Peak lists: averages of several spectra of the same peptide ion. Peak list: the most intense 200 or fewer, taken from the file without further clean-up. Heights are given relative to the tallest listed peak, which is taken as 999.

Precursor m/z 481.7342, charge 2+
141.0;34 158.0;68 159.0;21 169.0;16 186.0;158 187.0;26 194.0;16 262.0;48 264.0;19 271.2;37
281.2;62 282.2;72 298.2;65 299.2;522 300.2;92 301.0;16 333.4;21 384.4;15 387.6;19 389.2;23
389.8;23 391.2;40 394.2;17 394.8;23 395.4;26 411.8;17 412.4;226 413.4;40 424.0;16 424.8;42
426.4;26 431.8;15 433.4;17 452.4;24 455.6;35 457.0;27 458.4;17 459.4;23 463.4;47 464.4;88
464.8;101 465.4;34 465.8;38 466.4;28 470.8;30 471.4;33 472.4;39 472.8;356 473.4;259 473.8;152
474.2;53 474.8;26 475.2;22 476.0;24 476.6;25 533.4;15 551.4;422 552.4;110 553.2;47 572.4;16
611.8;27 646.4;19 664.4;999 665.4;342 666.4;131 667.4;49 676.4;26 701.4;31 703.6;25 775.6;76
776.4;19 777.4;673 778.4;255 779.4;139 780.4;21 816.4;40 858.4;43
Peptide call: NALIC[Carbamidomethyl]EDK
Posterior probability: 99%
Modified residues: carbamidomethylation on C5
Elemental formula: C39H67N11O15S
Monoisotopic mass: 961.4539 Da
Matched intensity: 64%
Bonds covered: 6 of 7
Source protein: Hatching enzyme 1.2 (he1.2, Q1LW01)
Protein's organism: Danio rerio
Peak identities:
mz,ion
186.0,b2
271.2,a3
281.2,b3-H2O
282.2,b3-NH3
299.2,b3
391.2,y3
395.4,b4-NH3
412.4,b4
413.4,b4+i
472.8,precursor-H2O(2+)
551.4,y4
552.4,y4+i
664.4,y5
665.4,y5+i
701.4,b6
777.4,y6
778.4,y6+i
816.4,b7

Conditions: Organism(s): Danio rerio. Acquired with CID fragmentation. Fragment m/z values are accurate only to about 0.5.